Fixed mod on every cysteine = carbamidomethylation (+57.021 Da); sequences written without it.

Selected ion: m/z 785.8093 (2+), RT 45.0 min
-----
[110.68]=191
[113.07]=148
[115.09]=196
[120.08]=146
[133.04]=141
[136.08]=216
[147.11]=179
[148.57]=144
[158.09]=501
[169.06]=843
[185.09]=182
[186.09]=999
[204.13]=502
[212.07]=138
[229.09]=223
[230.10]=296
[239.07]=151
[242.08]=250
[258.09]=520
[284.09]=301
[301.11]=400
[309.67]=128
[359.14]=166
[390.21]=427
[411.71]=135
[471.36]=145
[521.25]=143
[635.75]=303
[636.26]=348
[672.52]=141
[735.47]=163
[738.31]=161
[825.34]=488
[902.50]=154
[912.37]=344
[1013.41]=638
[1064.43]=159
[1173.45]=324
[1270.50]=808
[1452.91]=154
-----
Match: NADPCTSSGCMWGK
Estimated confidence: confident
Mass error: +1.9 ppm
Share of listed intensity explained: 74%
Protein match: Metalloendopeptidase (A0A8C4I9E4)
Residues: 67-80
Precursor neutral mass: 1569.604 Da
Residues the ladder does not order: N1-A2, G9-C10
Labelled peaks:
mz,ion
147.11,y1
204.13,y2
390.21,y3
521.25,y4
738.31,y6
825.34,y7
912.37,y8
1013.41,y9
1173.45,y10
1270.50,y11
635.75,y11^2
186.09,b2
301.11,b3
169.06,b2-NH3
284.09,b3-NH3
158.09,a2
230.10,int(PC-CO)
258.09,int(PC)
359.14,int(PCT)
133.04,imm C(cam)
636.26,y11^2+i

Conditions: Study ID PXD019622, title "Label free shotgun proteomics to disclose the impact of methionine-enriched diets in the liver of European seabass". Source organism: Dicentrarchus labrax. Experimental condition: material: liver; time: 85 days of feeding. Proteolysis: trypsin. These spectra were measured on Q Exactive.